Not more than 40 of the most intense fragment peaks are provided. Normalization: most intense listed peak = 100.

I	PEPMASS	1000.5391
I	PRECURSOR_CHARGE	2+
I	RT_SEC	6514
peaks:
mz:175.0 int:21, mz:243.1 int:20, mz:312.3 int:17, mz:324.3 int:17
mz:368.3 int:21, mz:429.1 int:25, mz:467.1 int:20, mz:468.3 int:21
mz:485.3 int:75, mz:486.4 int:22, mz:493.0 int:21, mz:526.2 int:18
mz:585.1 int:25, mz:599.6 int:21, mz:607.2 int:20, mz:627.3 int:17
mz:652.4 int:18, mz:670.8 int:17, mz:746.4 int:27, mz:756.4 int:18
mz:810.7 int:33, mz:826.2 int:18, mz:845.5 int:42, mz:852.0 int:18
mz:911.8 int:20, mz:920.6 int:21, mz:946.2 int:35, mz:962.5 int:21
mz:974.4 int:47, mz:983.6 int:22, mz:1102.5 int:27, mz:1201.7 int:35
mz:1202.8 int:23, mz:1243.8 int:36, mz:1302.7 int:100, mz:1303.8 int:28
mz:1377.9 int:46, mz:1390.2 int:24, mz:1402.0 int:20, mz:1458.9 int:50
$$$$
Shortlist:
* LEADLGVTVQEVNFPQLK, 99%
Molecular formula: C90H146N22O29
Monoisotopic mass: 1999.0626 Da
Error: +0.5 ppm
Cleavages seen: 10 of 17
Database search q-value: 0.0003
Source protein: Fatty-acid amide hydrolase 2-B (faah2b, Q05AM4)
Peak assignments:
243.1	b2
429.1	b4
468.3	y4-NH3
485.3	y4
486.4	y4 isotope
746.4	y6
845.5	y7
974.4	y8
1102.5	y9
1201.7	y10
1202.8	y10 isotope
1302.7	y11
1303.8	y11 isotope
1458.9	y13

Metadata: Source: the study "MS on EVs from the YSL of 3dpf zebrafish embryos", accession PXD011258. The material is from Danio rerio. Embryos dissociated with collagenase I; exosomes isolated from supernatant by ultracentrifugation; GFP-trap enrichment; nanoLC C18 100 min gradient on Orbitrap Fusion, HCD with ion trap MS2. Proteins were cut into peptides with trypsin. How were the spectra acquired? On LTQ Orbitrap, using HCD. Fragment tolerance: 0.5 m/z.